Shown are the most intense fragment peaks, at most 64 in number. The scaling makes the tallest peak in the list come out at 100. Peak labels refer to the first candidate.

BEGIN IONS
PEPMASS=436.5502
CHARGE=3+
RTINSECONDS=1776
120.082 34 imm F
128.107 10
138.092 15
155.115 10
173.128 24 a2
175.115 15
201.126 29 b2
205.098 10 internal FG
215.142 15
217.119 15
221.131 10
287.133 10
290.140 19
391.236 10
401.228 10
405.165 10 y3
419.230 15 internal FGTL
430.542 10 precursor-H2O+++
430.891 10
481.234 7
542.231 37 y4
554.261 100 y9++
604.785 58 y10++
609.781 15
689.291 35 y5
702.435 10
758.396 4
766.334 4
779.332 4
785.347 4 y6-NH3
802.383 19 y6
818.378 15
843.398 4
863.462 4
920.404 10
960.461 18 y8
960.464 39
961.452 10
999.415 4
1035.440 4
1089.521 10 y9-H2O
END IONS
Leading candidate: VTFGTLFHDDR
Assignment confidence: 0.99
Chemical formula: C59H86N16O18; Calculated mass: 1306.6306 Da; Precursor error: -1.4 ppm; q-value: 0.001; Protein: Costars family protein-like (LOC101514380, A0A1S2YHE7); Residues: 29-39; Taxon: Cicer arietinum; Observed mass: 1306.629 Da; Residues the ladder does not order: G4-T5, D9-R11

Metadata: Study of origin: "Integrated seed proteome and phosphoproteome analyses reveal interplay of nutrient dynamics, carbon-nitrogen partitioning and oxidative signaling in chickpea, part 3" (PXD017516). The sample analysed here came from Cicer arietinum. The protein sample was treated with trypsin for digestion. The instrument was TripleTOF 6600.